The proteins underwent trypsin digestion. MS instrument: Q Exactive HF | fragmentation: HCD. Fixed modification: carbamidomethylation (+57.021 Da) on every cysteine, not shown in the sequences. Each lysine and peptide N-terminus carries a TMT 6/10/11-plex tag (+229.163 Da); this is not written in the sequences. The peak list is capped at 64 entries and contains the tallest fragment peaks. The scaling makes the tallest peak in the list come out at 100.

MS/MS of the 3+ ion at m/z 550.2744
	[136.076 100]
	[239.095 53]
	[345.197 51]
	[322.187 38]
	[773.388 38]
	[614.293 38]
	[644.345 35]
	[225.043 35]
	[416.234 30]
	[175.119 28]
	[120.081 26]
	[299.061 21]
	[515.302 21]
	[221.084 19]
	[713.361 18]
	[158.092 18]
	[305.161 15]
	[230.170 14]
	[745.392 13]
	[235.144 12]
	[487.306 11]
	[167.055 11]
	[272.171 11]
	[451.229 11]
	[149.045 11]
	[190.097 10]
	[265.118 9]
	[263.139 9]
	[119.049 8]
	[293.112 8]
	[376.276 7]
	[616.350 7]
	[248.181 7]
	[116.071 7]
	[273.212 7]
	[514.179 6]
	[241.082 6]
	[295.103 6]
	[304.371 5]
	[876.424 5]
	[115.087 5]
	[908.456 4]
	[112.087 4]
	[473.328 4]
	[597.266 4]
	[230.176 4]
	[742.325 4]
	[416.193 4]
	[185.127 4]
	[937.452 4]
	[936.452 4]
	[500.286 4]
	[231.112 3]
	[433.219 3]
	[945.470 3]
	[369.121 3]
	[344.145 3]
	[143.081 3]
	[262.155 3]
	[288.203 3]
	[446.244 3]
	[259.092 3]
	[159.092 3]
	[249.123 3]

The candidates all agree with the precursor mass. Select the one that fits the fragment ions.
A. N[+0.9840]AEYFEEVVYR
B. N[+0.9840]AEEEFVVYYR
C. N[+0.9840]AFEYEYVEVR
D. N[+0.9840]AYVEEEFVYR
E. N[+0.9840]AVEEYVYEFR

E
Matches among the b and y ions: 3 for A, 3 for B, 3 for C, 5 for D and 12 for E.

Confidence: 99%
Ion assignments:
- imm R-NH3, 112.087
- imm F, 120.081
- imm Y, 136.076
- y1-NH3, 158.092
- y1, 175.119
- intact tag, 230.170
- int YV-CO, 235.144
- int EE-H2O, 241.082
- int EE, 259.092
- int YV, 263.139
- int EY-CO, 265.118
- int EY, 293.112
- y2-NH3, 305.161
- y2, 322.187
- b1, 345.197
- b2, 416.234
- y3-H2O, 433.219
- y3, 451.229
- a3, 487.306
- b3, 515.302
- y4-NH3, 597.266
- y4, 614.293
- a4, 616.350
- b4, 644.345
- y5, 713.361
- a5, 745.392
- b5, 773.388
- y6, 876.424
- a6, 908.456
- b6, 936.452
- b6 isotope, 937.452